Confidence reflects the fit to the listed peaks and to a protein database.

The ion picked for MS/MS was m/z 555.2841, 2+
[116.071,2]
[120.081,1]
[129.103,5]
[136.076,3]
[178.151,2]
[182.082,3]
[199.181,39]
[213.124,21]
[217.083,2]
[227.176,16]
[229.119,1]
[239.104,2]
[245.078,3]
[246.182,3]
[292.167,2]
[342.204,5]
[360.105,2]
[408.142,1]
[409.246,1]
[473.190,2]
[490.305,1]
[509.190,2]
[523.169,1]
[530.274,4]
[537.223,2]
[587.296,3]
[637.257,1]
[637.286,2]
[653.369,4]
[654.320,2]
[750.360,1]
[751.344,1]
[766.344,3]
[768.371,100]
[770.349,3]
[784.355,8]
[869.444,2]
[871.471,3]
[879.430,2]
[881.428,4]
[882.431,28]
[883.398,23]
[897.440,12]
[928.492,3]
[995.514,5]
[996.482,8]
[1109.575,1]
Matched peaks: 182.08 is y1 | 239.10 is y2 | 768.37 is y6 | 883.40 is y7 | 996.48 is y8 | 227.18 is b2 | 342.20 is b3 | 871.47 is b7 | 928.49 is b8 | 750.36 is y6-H2O | 751.34 is y6-NH3 | 199.18 is a2 | 229.12 is int. LD | 530.27 is int. PRFE | 587.30 is int. PRFEG | 120.08 is imm F | 136.08 is imm Y
Candidate sequences:
* LLDPRFEGY: secure
Theoretical neutral mass: 1108.5553 Da
Precursor error: -1.5 ppm
Explained intensity: 63%
Backbone bonds with an ion: 5 of 8
Neutral mass: 1108.554 Da

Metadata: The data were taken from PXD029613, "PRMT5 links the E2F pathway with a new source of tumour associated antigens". The sample is from Homo sapiens. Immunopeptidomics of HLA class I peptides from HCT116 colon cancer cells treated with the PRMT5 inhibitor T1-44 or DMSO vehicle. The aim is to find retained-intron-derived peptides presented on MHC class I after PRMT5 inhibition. Conditions of this sample: strain: HCT116; material: colon cancer cells. Protease: none. Spectra from Orbitrap Fusion Lumos.